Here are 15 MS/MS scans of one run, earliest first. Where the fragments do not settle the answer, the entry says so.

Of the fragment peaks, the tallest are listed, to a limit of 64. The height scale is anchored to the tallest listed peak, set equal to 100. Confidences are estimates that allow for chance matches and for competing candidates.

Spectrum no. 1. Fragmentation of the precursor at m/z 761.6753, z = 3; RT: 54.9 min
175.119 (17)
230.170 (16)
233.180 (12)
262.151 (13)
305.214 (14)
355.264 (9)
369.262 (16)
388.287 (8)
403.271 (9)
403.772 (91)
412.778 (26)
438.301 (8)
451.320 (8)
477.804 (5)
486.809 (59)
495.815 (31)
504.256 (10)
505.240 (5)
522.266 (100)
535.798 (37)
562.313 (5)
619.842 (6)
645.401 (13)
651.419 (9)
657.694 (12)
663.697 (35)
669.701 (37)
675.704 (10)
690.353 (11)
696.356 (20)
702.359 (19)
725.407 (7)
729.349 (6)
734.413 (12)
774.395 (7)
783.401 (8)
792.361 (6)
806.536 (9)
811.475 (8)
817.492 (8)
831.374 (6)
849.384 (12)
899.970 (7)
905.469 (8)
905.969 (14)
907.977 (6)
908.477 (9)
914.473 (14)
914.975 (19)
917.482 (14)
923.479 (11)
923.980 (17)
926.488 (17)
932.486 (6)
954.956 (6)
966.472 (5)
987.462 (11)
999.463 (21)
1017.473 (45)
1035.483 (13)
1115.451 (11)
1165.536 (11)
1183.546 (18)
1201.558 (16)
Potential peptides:
1. (tmtpro)-K(tmtpro)S(ph)PS(ph)PAGGGSS(ph)PYSR [0.80]
2. (tmtpro)-K(tmtpro)S(ph)PS(ph)PAGGGS(ph)SPYSR [0.15]
Matched peaks under the best match:
175.119 → y1
262.151 → y2
305.214 → whole tag
369.262 → b1^2
403.772 → b2-98^2
504.256 → y4-18
505.240 → y4-17
522.266 → y4
535.798 → b4-98^2
619.842 → b6-98^2
792.361 → y8-98
806.536 → b2-98
849.384 → y9-98
1017.473 → y11-98
1115.451 → y11

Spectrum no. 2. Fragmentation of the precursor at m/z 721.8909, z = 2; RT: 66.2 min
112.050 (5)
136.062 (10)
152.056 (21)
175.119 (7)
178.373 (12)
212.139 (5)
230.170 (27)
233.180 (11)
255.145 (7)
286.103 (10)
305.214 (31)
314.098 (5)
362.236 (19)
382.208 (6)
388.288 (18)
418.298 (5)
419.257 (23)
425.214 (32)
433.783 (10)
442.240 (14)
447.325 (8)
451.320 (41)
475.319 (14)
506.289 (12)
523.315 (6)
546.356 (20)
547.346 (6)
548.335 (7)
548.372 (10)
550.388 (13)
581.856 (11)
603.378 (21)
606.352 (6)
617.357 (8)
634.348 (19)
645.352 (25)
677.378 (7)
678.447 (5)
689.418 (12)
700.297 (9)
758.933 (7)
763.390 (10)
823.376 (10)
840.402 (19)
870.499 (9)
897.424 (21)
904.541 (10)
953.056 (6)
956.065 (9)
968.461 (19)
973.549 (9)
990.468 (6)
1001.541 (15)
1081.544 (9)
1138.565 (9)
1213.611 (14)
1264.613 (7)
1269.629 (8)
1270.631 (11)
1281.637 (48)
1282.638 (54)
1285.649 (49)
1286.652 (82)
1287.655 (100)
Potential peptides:
1. (tmtpro)-GLAGPP(ox)GMP(ox)GPR [0.70]
Matched peaks:
175.119 → y1
255.145 → y2-17
305.214 → whole tag
362.236 → b1
425.214 → y4-17
442.240 → y4
447.325 → a2
475.319 → b2
546.356 → b3
603.378 → b4
823.376 → y8-17
840.402 → y8
870.499 → b7
897.424 → y9
968.461 → y10
973.549 → a8
1001.541 → b8
1081.544 → y11

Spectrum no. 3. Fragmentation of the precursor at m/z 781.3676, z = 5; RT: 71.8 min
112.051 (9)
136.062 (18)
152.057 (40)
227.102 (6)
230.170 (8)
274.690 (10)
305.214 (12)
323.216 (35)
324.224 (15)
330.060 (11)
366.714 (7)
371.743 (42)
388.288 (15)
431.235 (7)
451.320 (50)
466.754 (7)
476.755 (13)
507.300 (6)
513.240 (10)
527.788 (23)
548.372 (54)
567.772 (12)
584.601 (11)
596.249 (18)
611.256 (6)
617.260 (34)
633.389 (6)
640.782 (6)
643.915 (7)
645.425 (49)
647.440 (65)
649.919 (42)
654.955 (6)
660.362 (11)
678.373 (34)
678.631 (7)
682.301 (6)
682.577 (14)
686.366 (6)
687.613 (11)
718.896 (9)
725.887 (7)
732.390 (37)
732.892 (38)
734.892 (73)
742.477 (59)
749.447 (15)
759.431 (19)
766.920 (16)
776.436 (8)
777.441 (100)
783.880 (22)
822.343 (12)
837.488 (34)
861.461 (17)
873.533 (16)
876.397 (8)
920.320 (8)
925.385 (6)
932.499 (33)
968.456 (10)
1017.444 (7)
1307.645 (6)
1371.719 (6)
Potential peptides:
1. (tmtpro)-QRGS(ph)ET(ph)GS(ph)ETHESDLAPSDK(tmtpro)EAPPPK(tmtpro) [0.30]
2. (tmtpro)-QRGS(ph)ET(ph)GSET(ph)HESDLAPSDK(tmtpro)EAPPPK(tmtpro) [0.25]
3. (tmtpro)-QRGS(ph)ET(ph)GSETHES(ph)DLAPSDK(tmtpro)EAPPPK(tmtpro) [0.10]
4. (tmtpro)-QRGS(ph)ETGS(ph)ET(ph)HESDLAPSDK(tmtpro)EAPPPK(tmtpro) [0.05]
Matched peaks under the best match:
274.690 → y2^2
305.214 → whole tag
323.216 → y3^2
371.743 → y4^2
451.320 → y1
513.240 → b6-98^2
548.372 → y2
633.389 → internal K(tmtpro)EA
645.425 → y3
682.577 → b14^3
742.477 → y4
837.488 → y10^2
861.461 → internal PSDK(tmtpro)E
932.499 → internal PSDK(tmtpro)EA

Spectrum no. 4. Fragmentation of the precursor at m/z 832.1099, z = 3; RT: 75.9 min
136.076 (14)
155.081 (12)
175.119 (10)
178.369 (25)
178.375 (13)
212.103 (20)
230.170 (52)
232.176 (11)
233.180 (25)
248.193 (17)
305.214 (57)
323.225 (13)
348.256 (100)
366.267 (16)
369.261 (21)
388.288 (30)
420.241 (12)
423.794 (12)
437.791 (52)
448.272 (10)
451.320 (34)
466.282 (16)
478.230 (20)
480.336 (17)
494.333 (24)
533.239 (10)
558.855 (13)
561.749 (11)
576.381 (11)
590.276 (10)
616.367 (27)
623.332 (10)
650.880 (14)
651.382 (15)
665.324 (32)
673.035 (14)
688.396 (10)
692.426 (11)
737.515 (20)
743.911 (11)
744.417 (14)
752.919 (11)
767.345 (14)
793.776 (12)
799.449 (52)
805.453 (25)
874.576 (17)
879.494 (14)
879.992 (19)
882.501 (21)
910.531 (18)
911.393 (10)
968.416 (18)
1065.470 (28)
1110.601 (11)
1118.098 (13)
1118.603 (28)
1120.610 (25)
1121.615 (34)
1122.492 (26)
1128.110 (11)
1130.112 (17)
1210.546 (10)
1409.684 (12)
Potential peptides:
1. (tmtpro)-K(tmtpro)HIEDS(ph)GEK(tmtpro)PNTF [0.99]
Modifications: a TMTpro tag on the N-terminus, a TMTpro tag on K1, phosphorylation on S6 and a TMTpro tag on K9
Error: -0.3 ppm
Matched peaks:
305.214 → whole tag
369.261 → b1^2
437.791 → b2^2
478.230 → y4
494.333 → b3^2
558.855 → b4^2
616.367 → b5^2
650.880 → b6-98^2
651.382 → b6-98^2 13C
737.515 → b1
743.911 → b8-98^2
744.417 → b8-98^2 13C
799.449 → precursor-98^3
874.576 → b2
910.531 → y5
1409.684 → y10-98

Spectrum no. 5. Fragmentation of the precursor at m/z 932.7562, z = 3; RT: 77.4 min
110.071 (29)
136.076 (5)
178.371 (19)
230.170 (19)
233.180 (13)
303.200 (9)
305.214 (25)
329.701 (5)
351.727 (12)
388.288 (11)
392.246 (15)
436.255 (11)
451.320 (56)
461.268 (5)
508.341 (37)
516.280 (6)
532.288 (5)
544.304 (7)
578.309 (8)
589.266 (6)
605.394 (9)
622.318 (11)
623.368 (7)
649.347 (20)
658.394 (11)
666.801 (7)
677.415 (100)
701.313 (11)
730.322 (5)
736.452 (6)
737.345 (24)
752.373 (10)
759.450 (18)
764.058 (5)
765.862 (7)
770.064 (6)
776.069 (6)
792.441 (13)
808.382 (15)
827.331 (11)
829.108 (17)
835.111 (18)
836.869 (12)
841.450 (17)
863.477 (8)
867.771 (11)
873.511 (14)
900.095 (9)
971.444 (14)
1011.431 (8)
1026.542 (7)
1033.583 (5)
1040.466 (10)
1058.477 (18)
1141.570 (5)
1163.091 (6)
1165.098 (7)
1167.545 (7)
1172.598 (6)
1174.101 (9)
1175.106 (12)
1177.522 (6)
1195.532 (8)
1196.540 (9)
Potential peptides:
1. (tmtpro)-MADDAYSHHS(ph)GVDYADPEK(tmtpro) [0.99]
Modifications: a TMTpro tag on the N-terminus, phosphorylation on S10 and a TMTpro tag on K19
Error: +2.6 ppm
Matched peaks:
110.071 → imm(H)
136.076 → imm(Y)
305.214 → whole tag
436.255 → b1
451.320 → y1
589.266 → b8-18^2
622.318 → b3
666.801 → b9^2
677.415 → y3
701.313 → b10-98^2
737.345 → b4
752.373 → y11-98^2
792.441 → y4
808.382 → b5
836.869 → b13-98^2
863.477 → y5
900.095 → precursor-98^3
971.444 → b6
1011.431 → b16-98^2
1026.542 → y6
1040.466 → b7-18
1058.477 → b7
1141.570 → y7
1167.545 → a8
1177.522 → b8-18
1195.532 → b8
1196.540 → b8 13C

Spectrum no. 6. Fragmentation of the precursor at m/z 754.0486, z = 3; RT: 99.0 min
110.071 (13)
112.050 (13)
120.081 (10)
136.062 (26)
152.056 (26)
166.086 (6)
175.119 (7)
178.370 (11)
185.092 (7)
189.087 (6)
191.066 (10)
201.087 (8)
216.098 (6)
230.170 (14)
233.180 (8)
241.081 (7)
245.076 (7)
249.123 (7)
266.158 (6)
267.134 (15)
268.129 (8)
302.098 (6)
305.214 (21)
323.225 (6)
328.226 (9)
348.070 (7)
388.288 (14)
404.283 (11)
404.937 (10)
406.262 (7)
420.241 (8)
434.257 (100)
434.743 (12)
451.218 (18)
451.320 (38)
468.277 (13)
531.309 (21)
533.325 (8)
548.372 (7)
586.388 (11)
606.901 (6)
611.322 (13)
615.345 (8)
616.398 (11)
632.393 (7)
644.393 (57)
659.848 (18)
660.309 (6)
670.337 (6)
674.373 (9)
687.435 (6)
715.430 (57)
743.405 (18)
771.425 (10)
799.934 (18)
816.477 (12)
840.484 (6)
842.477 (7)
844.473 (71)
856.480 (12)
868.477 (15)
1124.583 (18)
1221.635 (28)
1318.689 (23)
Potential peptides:
1. (tmtpro)-EPLAEPPPTRHS(ph)LPSTF [0.80]
2. (tmtpro)-EPLAEPPPT(ph)RHSLPSTF [0.20]
Matched peaks under the best match:
110.071 → imm(H)
120.081 → imm(F)
166.086 → y1
185.092 → internal PS
189.087 → internal ST
201.087 → internal AE
249.123 → y2-18
267.134 → y2
305.214 → whole tag
406.262 → a1
434.257 → b1
451.218 → y4
531.309 → b2
611.322 → y11-98^2
616.398 → a3
644.393 → b3
659.848 → y12-98^2
660.309 → y11^2
687.435 → a4
715.430 → b4
799.934 → b12-98^2
816.477 → a5
844.473 → b5
856.480 → b13-98^2
1124.583 → y10-98
1221.635 → y11-98
1318.689 → y12-98

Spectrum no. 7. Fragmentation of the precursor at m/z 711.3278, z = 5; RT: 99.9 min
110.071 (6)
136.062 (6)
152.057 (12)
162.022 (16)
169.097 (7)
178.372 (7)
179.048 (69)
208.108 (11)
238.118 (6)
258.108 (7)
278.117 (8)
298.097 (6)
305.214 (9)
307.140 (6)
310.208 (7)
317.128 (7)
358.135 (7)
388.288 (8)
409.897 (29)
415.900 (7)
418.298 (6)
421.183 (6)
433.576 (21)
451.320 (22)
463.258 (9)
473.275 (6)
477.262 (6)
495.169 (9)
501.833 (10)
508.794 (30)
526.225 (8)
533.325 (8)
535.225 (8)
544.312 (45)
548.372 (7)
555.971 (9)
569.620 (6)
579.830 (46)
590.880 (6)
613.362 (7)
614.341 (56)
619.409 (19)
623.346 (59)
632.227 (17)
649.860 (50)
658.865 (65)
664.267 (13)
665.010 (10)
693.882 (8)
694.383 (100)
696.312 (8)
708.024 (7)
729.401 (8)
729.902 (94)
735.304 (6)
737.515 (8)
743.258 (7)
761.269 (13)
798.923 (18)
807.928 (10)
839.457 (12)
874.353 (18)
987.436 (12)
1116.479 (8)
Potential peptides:
1. (tmtpro)-RPAASSAAAASAAASS(ph)PAGGGGEAQELLEHC(cam)GVC(cam) [0.85]
2. (tmtpro)-RPAASSAAAASAAAS(ph)SPAGGGGEAQELLEHC(cam)GVC(cam) [0.15]
Modifications: a TMTpro tag on the N-terminus, phosphorylation on S16, carbamidomethylation on C31 and carbamidomethylation on C34
Error: -1.9 ppm
Matched peaks under the best match:
110.071 → imm(H)
169.097 → internal PA
179.048 → y1
258.108 → internal QE
278.117 → y2
298.097 → internal HC(cam)
305.214 → whole tag
317.128 → y3-18
473.275 → b7^2
495.169 → y4
508.794 → b8^2
544.312 → b9^2
579.830 → b10^2
614.341 → b11-18^2
623.346 → b11^2
632.227 → y5
649.860 → b12-18^2
658.865 → b12^2
694.383 → b13^2
729.902 → b14^2
743.258 → y6-18
761.269 → y6
807.928 → b16-98^2
874.353 → y7
987.436 → y8
1116.479 → y9

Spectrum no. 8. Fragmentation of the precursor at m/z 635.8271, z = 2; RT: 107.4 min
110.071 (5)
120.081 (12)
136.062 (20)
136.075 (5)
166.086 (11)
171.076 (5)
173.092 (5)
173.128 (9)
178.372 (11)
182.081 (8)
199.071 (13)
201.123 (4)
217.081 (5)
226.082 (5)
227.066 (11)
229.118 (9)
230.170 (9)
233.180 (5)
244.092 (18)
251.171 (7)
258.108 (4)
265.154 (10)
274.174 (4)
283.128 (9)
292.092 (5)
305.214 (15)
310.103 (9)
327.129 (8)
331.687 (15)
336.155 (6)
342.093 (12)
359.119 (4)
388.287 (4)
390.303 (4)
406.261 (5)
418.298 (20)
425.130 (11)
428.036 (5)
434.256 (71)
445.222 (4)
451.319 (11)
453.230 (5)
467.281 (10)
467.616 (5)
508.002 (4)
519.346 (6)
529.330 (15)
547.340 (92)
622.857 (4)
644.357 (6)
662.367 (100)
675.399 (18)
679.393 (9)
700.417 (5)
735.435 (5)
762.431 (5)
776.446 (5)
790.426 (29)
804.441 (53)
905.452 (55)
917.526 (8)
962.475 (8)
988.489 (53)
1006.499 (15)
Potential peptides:
1. (tmtpro)-ELDQDTVF [0.99]
Modifications: a TMTpro tag on the N-terminus
Error: -1.3 ppm
Matched peaks:
120.081 → imm(F)
166.086 → y1
173.128 → internal TV-28
199.071 → internal DT-18
201.123 → internal TV
217.081 → internal DT
229.118 → internal LD
244.092 → internal DQ
265.154 → y2
305.214 → whole tag
359.119 → internal DQD
406.261 → a1
434.256 → b1
519.346 → a2
529.330 → b2-18
547.340 → b2
644.357 → b3-18
662.367 → b3
762.431 → a4
790.426 → b4
905.452 → b5
988.489 → b6-18
1006.499 → b6

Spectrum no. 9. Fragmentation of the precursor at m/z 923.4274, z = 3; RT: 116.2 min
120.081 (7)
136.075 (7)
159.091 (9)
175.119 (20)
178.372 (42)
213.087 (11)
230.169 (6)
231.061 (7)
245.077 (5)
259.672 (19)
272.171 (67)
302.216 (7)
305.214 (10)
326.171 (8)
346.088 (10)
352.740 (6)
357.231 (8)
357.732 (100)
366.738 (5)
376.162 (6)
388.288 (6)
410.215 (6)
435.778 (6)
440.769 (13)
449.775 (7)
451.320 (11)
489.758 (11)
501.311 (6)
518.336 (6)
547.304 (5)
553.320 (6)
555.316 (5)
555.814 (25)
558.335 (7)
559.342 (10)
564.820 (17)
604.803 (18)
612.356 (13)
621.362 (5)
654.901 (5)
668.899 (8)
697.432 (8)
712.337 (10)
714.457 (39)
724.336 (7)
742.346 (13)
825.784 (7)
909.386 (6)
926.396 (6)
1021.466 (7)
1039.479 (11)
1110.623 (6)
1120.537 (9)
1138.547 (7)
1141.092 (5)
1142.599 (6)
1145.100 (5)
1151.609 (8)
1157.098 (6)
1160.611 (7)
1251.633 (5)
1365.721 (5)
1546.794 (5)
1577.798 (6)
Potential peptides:
1. (tmtpro)-GRLT(ph)PSPDIIVLS(ph)DNEASS(ph)PR [0.75]
2. (tmtpro)-GRLT(ph)PSPDIIVLS(ph)DNEAS(ph)SPR [0.05]
3. (tmtpro)-GRLTPS(ph)PDIIVLS(ph)DNEASS(ph)PR [0.05]
Matched peaks under the best match:
175.119 → y1
213.087 → internal PD
259.672 → b2^2
272.171 → y2
305.214 → whole tag
326.171 → internal PDI
357.732 → b4-98^2
449.775 → b6-98^2
489.758 → b6-18^2
501.311 → b2-17
518.336 → b2
555.814 → b8-98^2
604.803 → b8^2
612.356 → b9-98^2
668.899 → b10-98^2
714.457 → b4-98
742.346 → y7-98
1110.623 → b8-98

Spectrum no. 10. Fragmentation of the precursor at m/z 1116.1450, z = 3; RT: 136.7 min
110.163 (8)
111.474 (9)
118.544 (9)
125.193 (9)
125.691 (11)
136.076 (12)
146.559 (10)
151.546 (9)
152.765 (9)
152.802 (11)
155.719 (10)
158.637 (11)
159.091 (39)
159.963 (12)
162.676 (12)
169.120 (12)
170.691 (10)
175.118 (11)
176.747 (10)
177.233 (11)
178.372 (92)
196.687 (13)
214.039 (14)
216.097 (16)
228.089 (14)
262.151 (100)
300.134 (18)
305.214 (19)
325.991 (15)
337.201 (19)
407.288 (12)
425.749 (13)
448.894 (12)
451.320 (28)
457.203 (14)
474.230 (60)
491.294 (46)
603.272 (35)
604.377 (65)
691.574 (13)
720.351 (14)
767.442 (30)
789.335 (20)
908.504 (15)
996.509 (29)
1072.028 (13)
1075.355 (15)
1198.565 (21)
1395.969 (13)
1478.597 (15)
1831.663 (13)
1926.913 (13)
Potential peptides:
1. (tmtpro)-WIYNDSDGGTAWVSQES(ph)FEADEPDSR isolated at M+1 [0.65]
2. (tmtpro)-WIYNDSDGGTAWVS(ph)QESFEADEPDSR isolated at M+1 [0.20]
Matched peaks under the best match:
136.076 → imm(Y)
159.091 → imm(W)
175.118 → y1
216.097 → internal SQ
262.151 → y2
305.214 → whole tag
457.203 → y4-17
474.230 → y4
491.294 → b1
603.272 → y5
604.377 → b2
767.442 → b3
789.335 → y7
996.509 → b5
1198.565 → b7
1478.597 → y13-98

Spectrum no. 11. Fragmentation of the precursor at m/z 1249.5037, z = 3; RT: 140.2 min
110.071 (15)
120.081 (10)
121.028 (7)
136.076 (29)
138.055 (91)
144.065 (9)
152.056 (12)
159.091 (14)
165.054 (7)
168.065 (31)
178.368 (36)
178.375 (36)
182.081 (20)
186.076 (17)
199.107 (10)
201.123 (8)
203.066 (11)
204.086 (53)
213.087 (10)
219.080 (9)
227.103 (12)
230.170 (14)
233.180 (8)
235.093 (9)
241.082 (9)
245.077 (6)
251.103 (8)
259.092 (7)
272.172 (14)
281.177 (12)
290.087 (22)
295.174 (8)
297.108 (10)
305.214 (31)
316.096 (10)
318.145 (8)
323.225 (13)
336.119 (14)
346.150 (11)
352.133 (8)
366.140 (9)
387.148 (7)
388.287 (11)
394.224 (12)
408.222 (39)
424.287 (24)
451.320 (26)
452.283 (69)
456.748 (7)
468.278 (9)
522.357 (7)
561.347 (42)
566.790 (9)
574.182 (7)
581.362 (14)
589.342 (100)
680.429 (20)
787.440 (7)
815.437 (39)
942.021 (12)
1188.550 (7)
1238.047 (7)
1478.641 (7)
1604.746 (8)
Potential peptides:
1. (tmtpro)-FHPEPYGLEDDQRSM(ox)GYDDLDYGMMS(ph)DY [0.20]
2. (tmtpro)-FHPEPYGLEDDQRS(ph)M(ox)GYDDLDYGMMSDY [0.20]
3. (tmtpro)-FHPEPYGLEDDQRS(ph)MGYDDLDYGM(ox)MSDY [0.15]
4. (tmtpro)-FHPEPYGLEDDQRS(ph)MGYDDLDYGMM(ox)SDY [0.15]
Matched peaks under the best match:
110.071 → imm(H)
120.081 → imm(F)
136.076 → imm(Y)
182.081 → y1
295.174 → b2^2
297.108 → y2
305.214 → whole tag
318.145 → internal PYG
336.119 → internal GYD
352.133 → internal YGM
408.222 → b4^2
424.287 → a1
452.283 → b1
456.748 → b5^2
561.347 → a2
566.790 → b7^2
589.342 → b2
787.440 → a4
815.437 → b4
1604.746 → b11

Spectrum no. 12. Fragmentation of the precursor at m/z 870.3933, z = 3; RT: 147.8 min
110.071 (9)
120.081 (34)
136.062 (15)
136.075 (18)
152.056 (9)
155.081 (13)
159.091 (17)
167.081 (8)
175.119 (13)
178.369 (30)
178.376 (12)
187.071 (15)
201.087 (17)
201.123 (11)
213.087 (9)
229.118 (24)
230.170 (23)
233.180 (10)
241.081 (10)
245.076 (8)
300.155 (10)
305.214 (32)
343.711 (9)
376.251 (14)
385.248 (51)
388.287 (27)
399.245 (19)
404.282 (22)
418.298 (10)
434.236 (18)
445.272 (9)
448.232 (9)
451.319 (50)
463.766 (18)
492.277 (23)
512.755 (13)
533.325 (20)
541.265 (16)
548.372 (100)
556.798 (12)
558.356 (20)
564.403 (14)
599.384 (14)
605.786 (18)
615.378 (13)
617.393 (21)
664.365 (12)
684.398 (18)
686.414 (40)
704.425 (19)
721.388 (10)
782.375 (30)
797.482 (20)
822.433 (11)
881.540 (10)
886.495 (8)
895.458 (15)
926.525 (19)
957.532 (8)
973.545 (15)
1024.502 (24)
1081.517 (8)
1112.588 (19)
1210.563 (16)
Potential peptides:
1. (tmtpro)-AS(ph)LGS(ph)LEGEVEAEASS(ph)PK(tmtpro) [0.95]
2. (tmtpro)-AS(ph)LGS(ph)LEGEVEAEAS(ph)SPK(tmtpro) [0.05]
Modifications: a TMTpro tag on the N-terminus, phosphorylation on S2, phosphorylation on S5, phosphorylation on S16 and a TMTpro tag on K18
Error: -1.1 ppm
Matched peaks under the best match:
300.155 → internal LEG
305.214 → whole tag
376.251 → b1
445.272 → b2-98
451.319 → y1
548.372 → y2
558.356 → b3-98
615.378 → b4-98
617.393 → y3-98
704.425 → y4-98
782.375 → b5-98
895.458 → b6-98
1024.502 → b7-98
1081.517 → b8-98
1210.563 → b9-98

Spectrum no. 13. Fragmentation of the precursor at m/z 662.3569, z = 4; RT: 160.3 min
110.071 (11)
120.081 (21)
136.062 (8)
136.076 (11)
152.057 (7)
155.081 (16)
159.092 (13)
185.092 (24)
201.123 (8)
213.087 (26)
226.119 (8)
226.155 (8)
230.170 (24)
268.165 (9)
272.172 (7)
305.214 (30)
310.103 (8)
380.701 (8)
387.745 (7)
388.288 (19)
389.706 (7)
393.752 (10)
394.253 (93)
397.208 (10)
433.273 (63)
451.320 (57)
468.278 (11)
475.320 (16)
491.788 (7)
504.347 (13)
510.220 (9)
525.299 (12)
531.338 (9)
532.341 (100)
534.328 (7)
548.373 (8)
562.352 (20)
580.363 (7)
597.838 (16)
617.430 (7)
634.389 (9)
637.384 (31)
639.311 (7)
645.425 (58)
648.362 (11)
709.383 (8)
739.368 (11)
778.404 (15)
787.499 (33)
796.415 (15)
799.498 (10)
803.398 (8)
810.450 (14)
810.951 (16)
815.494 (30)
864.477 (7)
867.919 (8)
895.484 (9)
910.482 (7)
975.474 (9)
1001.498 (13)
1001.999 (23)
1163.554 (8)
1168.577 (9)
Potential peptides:
1. (tmtpro)-QVIPGLEQSLLDMC(cam)VGEK(tmtpro) with a sodium ion in place of a proton (+21.982 Da); the site is not settled [0.90]
Matched peaks:
268.165 → internal IPG
305.214 → whole tag
397.208 → internal PGLE
433.273 → b1
451.320 → y1
504.347 → a2
532.341 → b2
562.352 → y2-18
580.363 → y2
617.430 → a3
637.384 → y3
639.311 → y8^2
645.425 → b3
739.368 → y10^2
799.498 → b5
803.398 → y11^2
867.919 → y12^2
1001.498 → y15^2
1001.999 → y15^2 13C

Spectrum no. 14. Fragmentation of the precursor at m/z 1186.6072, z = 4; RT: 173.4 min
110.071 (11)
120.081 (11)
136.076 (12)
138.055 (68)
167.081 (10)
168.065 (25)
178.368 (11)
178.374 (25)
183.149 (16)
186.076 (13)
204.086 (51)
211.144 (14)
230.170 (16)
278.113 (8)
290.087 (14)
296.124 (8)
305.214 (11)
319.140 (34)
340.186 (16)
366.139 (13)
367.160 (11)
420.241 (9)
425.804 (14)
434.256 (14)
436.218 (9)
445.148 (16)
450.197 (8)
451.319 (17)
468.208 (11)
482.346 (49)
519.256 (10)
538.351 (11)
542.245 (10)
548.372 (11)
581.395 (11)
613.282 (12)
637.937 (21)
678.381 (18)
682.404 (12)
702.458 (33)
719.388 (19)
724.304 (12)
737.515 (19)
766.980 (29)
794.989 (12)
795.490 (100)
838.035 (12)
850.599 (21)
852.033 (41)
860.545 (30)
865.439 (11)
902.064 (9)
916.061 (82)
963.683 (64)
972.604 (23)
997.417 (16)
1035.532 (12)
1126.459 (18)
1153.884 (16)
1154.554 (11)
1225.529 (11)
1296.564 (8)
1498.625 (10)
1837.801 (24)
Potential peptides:
1. (tmtpro)-K(tmtpro)IIPTLEEGLQLPS(ph)PTATSQLPLESDAVEC(cam)LNYQHY [0.70]
2. (tmtpro)-K(tmtpro)IIPTLEEGLQLPSPTATS(ph)QLPLESDAVEC(cam)LNYQHY [0.15]
3. (tmtpro)-K(tmtpro)IIPTLEEGLQLPSPT(ph)ATSQLPLESDAVEC(cam)LNYQHY [0.05]
4. (tmtpro)-K(tmtpro)IIPTLEEGLQLPSPTAT(ph)SQLPLESDAVEC(cam)LNYQHY [0.05]
Matched peaks under the best match:
110.071 → imm(H)
136.076 → imm(Y)
183.149 → internal IP-28
211.144 → internal IP
278.113 → internal NY
305.214 → whole tag
319.140 → y2
340.186 → internal PLE
425.804 → b2^2
482.346 → b3^2
519.256 → internal LNYQ
542.245 → internal PLESD
581.395 → b5^2
613.282 → internal PLESDA
637.937 → b6^2
702.458 → b7^2
724.304 → y5
737.515 → b1
766.980 → b8^2
795.490 → b9^2
850.599 → b2
852.033 → b10^2
916.061 → b11^2
963.683 → b3
972.604 → b12^2
997.417 → y7
1126.459 → y8
1225.529 → y9
1296.564 → y10
1498.625 → y12
1837.801 → y15

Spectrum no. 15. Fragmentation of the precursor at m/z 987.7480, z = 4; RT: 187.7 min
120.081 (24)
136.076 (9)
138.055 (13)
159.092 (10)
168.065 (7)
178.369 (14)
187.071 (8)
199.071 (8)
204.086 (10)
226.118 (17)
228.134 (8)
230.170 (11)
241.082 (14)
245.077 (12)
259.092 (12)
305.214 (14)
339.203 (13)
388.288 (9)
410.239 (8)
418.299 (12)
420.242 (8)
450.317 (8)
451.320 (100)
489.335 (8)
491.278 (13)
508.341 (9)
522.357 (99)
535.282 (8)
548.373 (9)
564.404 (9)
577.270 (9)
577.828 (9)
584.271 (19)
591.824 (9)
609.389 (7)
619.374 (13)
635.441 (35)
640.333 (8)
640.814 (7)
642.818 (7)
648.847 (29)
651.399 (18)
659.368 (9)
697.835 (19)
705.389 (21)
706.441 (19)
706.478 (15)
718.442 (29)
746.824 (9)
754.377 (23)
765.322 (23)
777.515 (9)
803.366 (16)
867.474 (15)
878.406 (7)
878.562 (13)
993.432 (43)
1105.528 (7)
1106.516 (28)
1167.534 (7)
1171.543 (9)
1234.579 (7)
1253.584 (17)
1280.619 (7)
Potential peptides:
1. (tmtpro)-LSNVS(ph)S(ph)SGS(ph)INLLESPQLATLAEDVTAALAK(tmtpro) [0.25]
2. (tmtpro)-LSNVS(ph)S(ph)S(ph)GSINLLESPQLATLAEDVTAALAK(tmtpro) [0.20]
3. (tmtpro)-LSNVS(ph)SS(ph)GS(ph)INLLESPQLATLAEDVTAALAK(tmtpro) [0.20]
4. (tmtpro)-LSNVSS(ph)S(ph)GS(ph)INLLESPQLATLAEDVTAALAK(tmtpro) [0.15]
Matched peaks under the best match:
305.214 → whole tag
339.203 → internal PQL
410.239 → internal PQLA
418.299 → b1
451.320 → y1
522.357 → y2
619.374 → b3
635.441 → y3
706.478 → y4
718.442 → b4
777.515 → y5
878.562 → y6

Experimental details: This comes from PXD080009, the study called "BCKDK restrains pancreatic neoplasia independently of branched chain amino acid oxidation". Source organism: Mus musculus. The sample: material: pancreas tissue; extract: phosphopeptide enrichment (Fe-NTA). The digesting enzyme was trypsin. The instrument was Orbitrap Fusion Lumos, and the fragmentation method was HCD.